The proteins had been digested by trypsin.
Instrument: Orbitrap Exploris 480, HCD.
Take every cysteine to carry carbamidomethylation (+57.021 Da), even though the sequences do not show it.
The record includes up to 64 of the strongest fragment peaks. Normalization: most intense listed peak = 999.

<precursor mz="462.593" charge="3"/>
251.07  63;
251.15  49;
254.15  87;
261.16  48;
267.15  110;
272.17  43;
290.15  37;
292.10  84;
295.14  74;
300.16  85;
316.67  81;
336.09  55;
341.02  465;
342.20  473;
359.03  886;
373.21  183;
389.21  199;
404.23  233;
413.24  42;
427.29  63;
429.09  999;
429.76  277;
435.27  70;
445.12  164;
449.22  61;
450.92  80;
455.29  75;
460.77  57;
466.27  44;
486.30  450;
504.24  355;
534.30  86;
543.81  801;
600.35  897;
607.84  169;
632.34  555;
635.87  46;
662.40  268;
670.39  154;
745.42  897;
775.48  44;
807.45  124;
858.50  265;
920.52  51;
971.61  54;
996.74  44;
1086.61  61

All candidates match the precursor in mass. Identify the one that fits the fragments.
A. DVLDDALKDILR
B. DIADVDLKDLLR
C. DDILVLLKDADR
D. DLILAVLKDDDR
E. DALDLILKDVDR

E
Series b and y, matched ions: 1 for A, 5 for B, 2 for C, 4 for D and 15 for E.

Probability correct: 99%
Peak assignments:
y2: 290.15
b3: 300.16
y5²⁺: 316.67
int. LDL: 342.20
y6²⁺: 373.21
y3: 389.21
int. ALDL: 413.24
y7²⁺: 429.76
int. LDLI: 455.29
y8²⁺: 486.30
y4: 504.24
y9²⁺: 543.81
y10²⁺: 600.35
y5: 632.34
y11²⁺: 635.87
y6: 745.42
y7: 858.50
y9: 1086.61